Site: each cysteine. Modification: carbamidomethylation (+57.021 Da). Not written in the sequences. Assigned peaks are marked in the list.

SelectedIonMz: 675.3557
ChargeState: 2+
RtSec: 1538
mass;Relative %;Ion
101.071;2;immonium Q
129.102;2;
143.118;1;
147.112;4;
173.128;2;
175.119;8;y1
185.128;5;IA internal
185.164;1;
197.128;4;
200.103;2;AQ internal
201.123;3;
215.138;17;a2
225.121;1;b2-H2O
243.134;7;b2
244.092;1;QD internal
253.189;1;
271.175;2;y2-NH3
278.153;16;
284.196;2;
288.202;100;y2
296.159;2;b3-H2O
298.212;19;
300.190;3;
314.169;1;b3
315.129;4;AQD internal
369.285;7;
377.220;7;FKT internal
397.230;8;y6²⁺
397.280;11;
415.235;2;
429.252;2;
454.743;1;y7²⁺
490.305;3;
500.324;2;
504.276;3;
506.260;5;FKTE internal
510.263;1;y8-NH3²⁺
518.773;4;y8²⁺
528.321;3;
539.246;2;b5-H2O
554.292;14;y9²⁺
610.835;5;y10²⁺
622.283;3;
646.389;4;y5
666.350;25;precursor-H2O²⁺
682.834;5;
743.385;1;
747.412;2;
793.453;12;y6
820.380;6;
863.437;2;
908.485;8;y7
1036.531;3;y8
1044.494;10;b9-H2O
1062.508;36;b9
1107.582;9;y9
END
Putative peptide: EIAQDFKTELR - 0.98
Chemical formula: C59H96N16O20
Monoisotopic mass: 1348.6987 Da
Mass error: -1.4 ppm
Backbone bonds with an ion: 8 of 10
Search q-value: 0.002
Neutral mass: 1348.697 Da

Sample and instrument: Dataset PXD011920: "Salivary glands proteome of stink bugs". Conditions of this sample: material: salivary glands (mature females); extract: soluble protein, trypsin digest. Protein digestion was performed with trypsin. Spectra were acquired on Q Exactive Plus.